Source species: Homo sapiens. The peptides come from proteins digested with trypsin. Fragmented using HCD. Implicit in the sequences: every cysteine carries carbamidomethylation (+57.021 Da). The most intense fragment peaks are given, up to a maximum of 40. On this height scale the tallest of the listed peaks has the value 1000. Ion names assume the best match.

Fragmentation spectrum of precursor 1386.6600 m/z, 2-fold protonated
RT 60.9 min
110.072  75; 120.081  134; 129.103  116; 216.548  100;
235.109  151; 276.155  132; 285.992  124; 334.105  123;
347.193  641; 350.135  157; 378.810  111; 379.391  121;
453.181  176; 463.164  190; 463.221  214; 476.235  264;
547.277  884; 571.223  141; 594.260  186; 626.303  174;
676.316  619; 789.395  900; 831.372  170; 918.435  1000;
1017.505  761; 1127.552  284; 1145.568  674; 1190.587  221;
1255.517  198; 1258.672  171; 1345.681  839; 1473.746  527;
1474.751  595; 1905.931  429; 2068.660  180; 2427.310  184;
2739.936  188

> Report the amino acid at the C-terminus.
Lysine (K)

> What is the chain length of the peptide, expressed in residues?
Number of residues: 25.

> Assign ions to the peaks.
276.155 → y2 +EK
347.193 → y3 +A
476.235 → y4 +E
547.277 → y5 +A
676.316 → y6 +E
789.395 → y7 +L
918.435 → y8 +E
1017.505 → y9 +V
1145.568 → y10 +Q
1258.672 → y11 +I
1345.681 → y12 +S
1473.746 → y13 +Q
1905.931 → y17
334.105 → b3 +MDS
594.260 → b5 +FL
129.103 → y1-H2O
1127.552 → y10-H2O
463.164 → b4-H2O
235.109 → internal-SF
350.135 → internal-DSF
463.221 → internal-DSFL
120.081 → F immonium
1474.751 → y13 isotope

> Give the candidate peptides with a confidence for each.
- MDSFLSSVADM(ox)VQSIQVELEAEAEK, secure, 99%

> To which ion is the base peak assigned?
m/z 918.435 = y8; the last 8 residues (ELEAEAEK), charge 1+.

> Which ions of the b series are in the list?
b3 and b5.

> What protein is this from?
DCC-interacting protein 13-beta (APPL2, Q8NEU8), residues 222 to 246.

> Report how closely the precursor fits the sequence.
Compared with the calculated m/z (1386.6513), the error amounts to +6.2 ppm.